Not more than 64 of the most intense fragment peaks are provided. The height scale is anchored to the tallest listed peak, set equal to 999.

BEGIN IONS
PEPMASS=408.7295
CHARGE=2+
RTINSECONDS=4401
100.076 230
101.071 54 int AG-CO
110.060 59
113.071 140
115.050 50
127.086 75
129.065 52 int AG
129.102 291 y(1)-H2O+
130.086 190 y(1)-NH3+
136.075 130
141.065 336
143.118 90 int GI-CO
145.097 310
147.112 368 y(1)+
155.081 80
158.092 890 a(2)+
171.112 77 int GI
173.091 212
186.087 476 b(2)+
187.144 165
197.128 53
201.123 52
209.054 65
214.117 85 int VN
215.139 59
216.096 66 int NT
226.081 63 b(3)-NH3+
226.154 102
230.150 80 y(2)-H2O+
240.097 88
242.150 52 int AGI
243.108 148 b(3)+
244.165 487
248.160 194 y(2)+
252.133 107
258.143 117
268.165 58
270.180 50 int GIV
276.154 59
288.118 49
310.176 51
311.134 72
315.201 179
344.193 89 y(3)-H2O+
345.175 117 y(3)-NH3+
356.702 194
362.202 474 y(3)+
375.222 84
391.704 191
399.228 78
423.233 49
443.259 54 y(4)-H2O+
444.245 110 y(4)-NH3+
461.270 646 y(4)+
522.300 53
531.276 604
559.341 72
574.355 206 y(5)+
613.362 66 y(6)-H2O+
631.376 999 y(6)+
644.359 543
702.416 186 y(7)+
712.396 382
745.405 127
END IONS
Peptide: NAGIVNTK (prob. 90%)
Modifications: none; Elemental formula: C34H61N11O12; Precursor error: -6.9 ppm; Matched intensity: 52%; Cleavages seen: 7 of 7; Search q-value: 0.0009; Species: Vibrio cholerae; Observed mass: 815.444 Da; Order not shown by the fragments: none

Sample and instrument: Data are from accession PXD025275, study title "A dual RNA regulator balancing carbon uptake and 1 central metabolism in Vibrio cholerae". The sample was prepared from Vibrio cholerae O1 biovar El Tor str. N16961. Sample details: material: cell lysate immunoprecipitate; genotype: wild type with SPA-tagged vcdP over-expression plasmid; treatment: anti-FLAG pull-down; medium: LB; time: mid-log phase. Digest: trypsin. Note that the data were acquired on Q Exactive Plus with HCD fragmentation.